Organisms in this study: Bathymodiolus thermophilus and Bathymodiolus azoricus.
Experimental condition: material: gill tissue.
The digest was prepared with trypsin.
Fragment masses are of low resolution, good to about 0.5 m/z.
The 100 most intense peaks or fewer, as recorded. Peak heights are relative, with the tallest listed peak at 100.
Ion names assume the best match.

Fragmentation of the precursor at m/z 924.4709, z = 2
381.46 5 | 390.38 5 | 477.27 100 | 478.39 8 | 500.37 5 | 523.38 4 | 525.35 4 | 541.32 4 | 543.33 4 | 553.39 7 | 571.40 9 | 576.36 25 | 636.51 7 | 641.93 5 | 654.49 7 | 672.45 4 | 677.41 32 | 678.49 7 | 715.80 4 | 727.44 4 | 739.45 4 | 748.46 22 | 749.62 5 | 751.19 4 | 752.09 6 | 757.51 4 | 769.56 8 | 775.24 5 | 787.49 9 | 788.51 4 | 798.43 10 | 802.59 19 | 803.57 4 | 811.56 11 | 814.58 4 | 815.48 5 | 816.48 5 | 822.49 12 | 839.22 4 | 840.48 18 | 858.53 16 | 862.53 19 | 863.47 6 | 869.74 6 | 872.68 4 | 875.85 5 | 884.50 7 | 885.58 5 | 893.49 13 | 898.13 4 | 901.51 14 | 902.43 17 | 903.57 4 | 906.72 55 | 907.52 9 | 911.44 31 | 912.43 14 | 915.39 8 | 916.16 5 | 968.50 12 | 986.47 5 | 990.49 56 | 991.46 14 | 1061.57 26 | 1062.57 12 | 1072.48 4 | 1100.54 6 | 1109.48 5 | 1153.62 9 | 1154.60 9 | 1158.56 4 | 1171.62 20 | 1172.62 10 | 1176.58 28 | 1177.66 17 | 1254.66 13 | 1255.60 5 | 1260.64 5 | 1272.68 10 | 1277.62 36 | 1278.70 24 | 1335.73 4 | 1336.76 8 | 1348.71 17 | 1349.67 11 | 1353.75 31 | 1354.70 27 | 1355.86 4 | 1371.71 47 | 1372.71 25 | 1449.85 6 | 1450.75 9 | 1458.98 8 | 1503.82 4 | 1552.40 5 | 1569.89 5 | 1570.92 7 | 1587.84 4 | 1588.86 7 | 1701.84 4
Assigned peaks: y3 (390.38); y4 (477.27); y5 (576.36); y6 (677.41); y7 (748.46); y8 (862.53); y10 (990.49); y11 (1061.57); y12 (1176.58); y13 (1277.62); y14 (1348.71); y15 (1449.85); y17^2 (811.56); b5 (500.37); b6 (571.40); b7 (672.45); b8 (787.49); b9 (858.53); b11 (986.47); b12 (1100.54); b13 (1171.62); b14 (1272.68); b15 (1371.71); b17 (1587.84); b18 (1701.84); y9-NH3 (902.43); y12-H2O (1158.56); y13-NH3 (1260.64); y16-NH3 (1503.82); y17-H2O^2 (802.59); b6-H2O (553.39); b7-H2O (654.49); b8-H2O (769.56); b9-H2O (840.48); b10-H2O (911.44); b11-H2O (968.50); b13-H2O (1153.62); b14-H2O (1254.66); b15-H2O (1353.75); b17-H2O (1569.89); a6 (543.33); y9-H2O or a10 (901.51); y4+i (478.39); y6+i (678.49); y7+i (749.62); b8+i (788.51); y8+i (863.47); y9-NH3+i (903.57); b10-H2O+i (912.43); y10+i (991.46); y11+i (1062.57); b13+i (1172.62); y12+i (1177.66); y13+i (1278.70); y14+i (1349.67); b15+i (1372.71)
Possible identities: {"IITATATDAAGNATVSENK": "firm, 99%"}
Modifications: none; Calculated mass: 1846.9272 Da; Precursor error: +0.0 ppm; Cleavages seen: 15 of 18; Neutral mass: 1846.927 Da; Residues the ladder does not order: T3-A4, A10-G11